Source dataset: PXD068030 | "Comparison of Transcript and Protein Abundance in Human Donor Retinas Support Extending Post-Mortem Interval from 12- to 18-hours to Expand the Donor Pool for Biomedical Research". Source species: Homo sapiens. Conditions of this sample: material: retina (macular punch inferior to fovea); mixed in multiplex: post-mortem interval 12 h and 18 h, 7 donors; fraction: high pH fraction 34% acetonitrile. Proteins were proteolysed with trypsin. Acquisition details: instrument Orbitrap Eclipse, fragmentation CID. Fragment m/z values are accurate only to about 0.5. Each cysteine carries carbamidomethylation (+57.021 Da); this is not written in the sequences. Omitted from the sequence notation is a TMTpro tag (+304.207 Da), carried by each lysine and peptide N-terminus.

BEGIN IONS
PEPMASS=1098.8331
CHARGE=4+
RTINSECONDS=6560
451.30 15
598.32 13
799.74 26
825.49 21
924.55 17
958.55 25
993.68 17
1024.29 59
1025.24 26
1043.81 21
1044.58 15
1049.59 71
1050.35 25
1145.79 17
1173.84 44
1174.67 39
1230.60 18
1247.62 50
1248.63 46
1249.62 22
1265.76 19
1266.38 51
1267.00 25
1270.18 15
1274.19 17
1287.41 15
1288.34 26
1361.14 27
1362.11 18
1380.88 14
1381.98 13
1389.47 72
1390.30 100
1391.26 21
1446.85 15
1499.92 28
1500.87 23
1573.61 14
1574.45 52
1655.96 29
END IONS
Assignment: VLVQTLCEPASIGFNIGDVQVMAHLPDVCVNLM[Oxidation]K
P(correct): 90%
Mods: oxidation on M33
Theoretical neutral mass: 4391.3011 Da
Error: +0.5 ppm
Protein: DNA-dependent protein kinase catalytic subunit (PRKDC, P78527)
Protein positions: 1371-1404
Species: Homo sapiens
Order not shown by the fragments: V1-L6, C7-E8, P9-I12, N15-I16, G17-C29, N31-L32
Annotation: y22++ (1389.47), y26+++ (1049.59), b16++ (1024.29), b8 (1247.62), b8 isotope (1248.63), y18++ (1173.84), b13-NH3 (1655.96), y21++ (1361.14), b6 (958.55), y4 (825.49), b8-NH3 or y19++ (1230.60), y5 (924.55), y20++ (1287.41), y1 (451.30), y26++ (1573.61), y2 (598.32)